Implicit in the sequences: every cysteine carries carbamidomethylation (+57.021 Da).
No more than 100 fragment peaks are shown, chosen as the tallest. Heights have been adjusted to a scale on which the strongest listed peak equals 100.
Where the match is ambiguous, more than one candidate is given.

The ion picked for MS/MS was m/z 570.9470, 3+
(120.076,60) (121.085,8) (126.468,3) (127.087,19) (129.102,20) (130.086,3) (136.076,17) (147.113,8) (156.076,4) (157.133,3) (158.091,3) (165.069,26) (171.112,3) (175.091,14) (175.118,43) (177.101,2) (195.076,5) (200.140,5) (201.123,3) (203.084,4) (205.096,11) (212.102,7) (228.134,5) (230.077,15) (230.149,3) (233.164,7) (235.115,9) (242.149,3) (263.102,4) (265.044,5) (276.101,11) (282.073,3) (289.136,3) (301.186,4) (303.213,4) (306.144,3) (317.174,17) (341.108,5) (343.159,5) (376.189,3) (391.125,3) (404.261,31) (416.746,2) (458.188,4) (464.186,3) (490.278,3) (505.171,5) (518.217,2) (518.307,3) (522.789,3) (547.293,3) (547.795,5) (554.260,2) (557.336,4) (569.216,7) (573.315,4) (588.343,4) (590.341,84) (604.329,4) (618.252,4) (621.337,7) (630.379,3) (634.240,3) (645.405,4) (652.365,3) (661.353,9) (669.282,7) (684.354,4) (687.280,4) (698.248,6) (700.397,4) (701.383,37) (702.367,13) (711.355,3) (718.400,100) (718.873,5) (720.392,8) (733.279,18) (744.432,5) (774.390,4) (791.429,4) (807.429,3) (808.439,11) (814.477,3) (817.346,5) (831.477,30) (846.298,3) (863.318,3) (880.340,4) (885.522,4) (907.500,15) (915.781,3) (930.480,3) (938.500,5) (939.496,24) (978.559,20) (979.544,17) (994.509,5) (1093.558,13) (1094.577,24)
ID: M(ox)QDNLDFLQWTKR [confident]
Modified residues: oxidation on M1; Formula: C75H115N21O23S; Precursor mass error: -0.2 ppm; Explained intensity: 48%; Backbone bonds with an ion: 11 of 12; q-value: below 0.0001; Organism: Sordaria macrospora; Precursor neutral mass: 1709.819 Da; Order not fixed by the main ion series: M1-Q2
Explained peaks:
- 158.091: y1-NH3
- 175.118: y1
- 200.140: int. NL-CO
- 212.102: b2-CH4SO
- 228.134: int. NL
- 230.077: int. DN
- 230.149: int. TK
- 242.149: int. LQ
- 263.102: int. DF
- 276.101: b2
- 303.213: y2
- 343.159: int. DNL
- 391.125: b3
- 404.261: y3
- 458.188: int. DNLD
- 505.171: b4
- 547.293: y8++
- 573.315: y4-NH3
- 590.341: y4
- 618.252: b5
- 669.282: b6-CH4SO
- 700.397: y5-H2O
- 701.383: y5-NH3
- 718.400: y5
- 733.279: b6
- 831.477: y6
- 863.318: b7-NH3
- 880.340: b7
- 978.559: y7
- 1093.558: y8

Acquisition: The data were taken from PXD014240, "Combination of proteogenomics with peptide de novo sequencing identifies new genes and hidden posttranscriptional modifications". The origin of the sample is Sordaria macrospora. Sample conditions: strain: R19027 (wild type); genotype: wild type; genome: PRJNA391581; material: mycelium; time: 7 days; medium: BMM liquid medium; method: trypsin digestion, pH 8. Cleaved with trypsin.